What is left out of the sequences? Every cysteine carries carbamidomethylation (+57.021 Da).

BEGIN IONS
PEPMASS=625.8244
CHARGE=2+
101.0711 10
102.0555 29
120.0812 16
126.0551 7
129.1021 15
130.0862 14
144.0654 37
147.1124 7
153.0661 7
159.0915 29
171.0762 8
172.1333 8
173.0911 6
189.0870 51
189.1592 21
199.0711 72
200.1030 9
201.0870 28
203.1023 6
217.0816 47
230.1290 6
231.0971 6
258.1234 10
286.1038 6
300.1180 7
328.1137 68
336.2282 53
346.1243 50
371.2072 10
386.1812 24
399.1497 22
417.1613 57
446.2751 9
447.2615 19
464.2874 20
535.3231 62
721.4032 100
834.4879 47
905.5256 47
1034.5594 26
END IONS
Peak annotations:
mz,ion
199.0711,b2-H2O
328.1137,b3-H2O
189.0870,a2
346.1243,b3
905.5256,y7
217.0816,b2
102.0555,immonium E
1034.5594,y8
129.1021,y1-H2O
130.0862,y1-NH3
147.1124,y1
Proposed peptides:
1. TDELKDRM[+15.9949]VK (90%)
Modified residues: oxidation on M8 | Molecular formula: C51H91N15O19S | Calculated mass: 1249.6336 Da | Error: +0.5 ppm | Bonds covered: 3 of 9 | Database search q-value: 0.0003 | Species: Danio rerio

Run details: Source organism: Danio rerio. Recorded for this sample: material: larval heads. Enzymatic digestion was performed using trypsin. Recorded on Q Exactive. The peak lists were processed by MaxQuant, which moves fragments of known charge to their 1+ m/z.